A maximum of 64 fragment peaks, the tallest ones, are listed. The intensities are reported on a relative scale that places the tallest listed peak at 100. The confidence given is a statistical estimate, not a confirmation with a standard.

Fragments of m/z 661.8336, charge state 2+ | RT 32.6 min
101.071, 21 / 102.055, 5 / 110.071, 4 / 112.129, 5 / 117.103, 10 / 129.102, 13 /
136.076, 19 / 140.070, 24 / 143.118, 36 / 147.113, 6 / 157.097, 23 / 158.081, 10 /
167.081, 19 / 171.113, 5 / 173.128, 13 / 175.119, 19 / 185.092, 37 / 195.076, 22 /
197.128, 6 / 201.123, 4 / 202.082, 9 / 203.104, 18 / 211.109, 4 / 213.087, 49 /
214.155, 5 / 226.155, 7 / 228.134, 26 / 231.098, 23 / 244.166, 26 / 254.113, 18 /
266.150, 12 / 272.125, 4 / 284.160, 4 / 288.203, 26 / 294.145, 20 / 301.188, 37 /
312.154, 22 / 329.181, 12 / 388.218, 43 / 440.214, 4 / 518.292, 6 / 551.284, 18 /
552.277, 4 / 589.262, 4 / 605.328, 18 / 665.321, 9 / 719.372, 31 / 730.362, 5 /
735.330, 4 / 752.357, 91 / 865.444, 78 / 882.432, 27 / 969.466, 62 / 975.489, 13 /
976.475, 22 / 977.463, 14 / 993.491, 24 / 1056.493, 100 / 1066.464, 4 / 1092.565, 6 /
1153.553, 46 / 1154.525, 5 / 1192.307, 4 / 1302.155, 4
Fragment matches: 147.113 -> y1 +K, 244.166 -> y2 +P, 301.188 -> y3 +G, 388.218 -> y4 +S, 551.284 -> y5 +Y, 665.321 -> y6 +N, 752.357 -> y7 +S, 865.444 -> y8 +L, 993.491 -> y9 +Q, 1092.565 -> y10 +V, 231.098 -> b2 +ET, 129.102 -> y1-H2O, 226.155 -> y2-H2O, 284.160 -> y3-NH3, 735.330 -> y7-NH3, 975.489 -> y9-H2O, 976.475 -> y9-NH3, 213.087 -> b2-H2O, 312.154 -> b3-H2O, 440.214 -> b4-H2O, 102.055 -> a1, 203.104 -> a2, 173.128 -> TV-CO internal, 201.123 -> TV internal, 202.082 -> SN internal, 228.134 -> VQ internal, 329.181 -> TVQ internal, 101.071 -> immonium Q, 136.076 -> immonium Y
Match: ETVQLSNYSGPK, 99%
Modified residues: none | Elemental formula: C57H91N15O21 | Theoretical neutral mass: 1321.6514 Da | Error: +0.9 ppm | Backbone bonds with an ion: 10 of 11 | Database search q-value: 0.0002 | Precursor neutral mass: 1321.653 Da
Further peaks fit a co-eluting peptide: GLPSSYNSTEIR, 2+, precursor 662.33. Ions: 171.113 -> b2, 175.119 -> y1, 288.203 -> y2, 518.292 -> y4, 605.328 -> y5, 719.372 -> y6, 882.432 -> y7, 969.466 -> y8, 1056.493 -> y9, 1153.553 -> y10

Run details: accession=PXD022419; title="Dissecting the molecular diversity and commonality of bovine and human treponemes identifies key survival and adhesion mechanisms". Experimental condition: organism: Treponema pedis; material: cell pellet. Cleavage enzyme: trypsin. For these measurements the instrument was Q Exactive.